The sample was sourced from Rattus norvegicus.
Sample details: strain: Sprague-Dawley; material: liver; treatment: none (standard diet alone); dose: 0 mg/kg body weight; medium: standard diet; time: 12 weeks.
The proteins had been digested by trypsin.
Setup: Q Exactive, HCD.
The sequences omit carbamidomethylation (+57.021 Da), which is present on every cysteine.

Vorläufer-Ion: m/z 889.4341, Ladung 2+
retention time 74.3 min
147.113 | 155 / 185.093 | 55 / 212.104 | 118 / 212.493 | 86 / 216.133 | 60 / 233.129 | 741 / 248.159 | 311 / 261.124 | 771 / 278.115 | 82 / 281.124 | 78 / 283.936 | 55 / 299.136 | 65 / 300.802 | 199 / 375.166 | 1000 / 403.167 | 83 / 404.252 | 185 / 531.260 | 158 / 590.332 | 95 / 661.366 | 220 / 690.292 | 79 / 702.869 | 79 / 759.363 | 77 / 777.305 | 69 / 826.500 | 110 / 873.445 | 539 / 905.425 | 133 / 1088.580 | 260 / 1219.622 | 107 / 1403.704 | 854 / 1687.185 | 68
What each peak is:
m/z 147.11: y1+
m/z 185.09: internal PS
m/z 212.10: internal NP
m/z 216.13: internal SK
m/z 233.13: a2+
m/z 248.16: y2+
m/z 261.12: b2+
m/z 278.12: internal YN
m/z 281.12: internal NPS-H2O
m/z 299.14: internal NPS
m/z 375.17: b3+
m/z 403.17: internal PSMS
m/z 404.25: y4+
m/z 531.26: internal PSMSK
m/z 590.33: y5+
m/z 661.37: y6+
m/z 690.29: b6+
m/z 759.36: y14++
m/z 873.45: y8+
m/z 905.43: b8+
m/z 1088.58: y10+
m/z 1219.62: y11+
m/z 1403.70: y13+
Hits: {"PYNPSMSKPDAWGVTK": "confident, 99%"}
Chemical formula: C80H120N20O24S
Mass error: +1.8 ppm
Share of listed intensity explained: 90%
Measured neutral mass: 1776.854 Da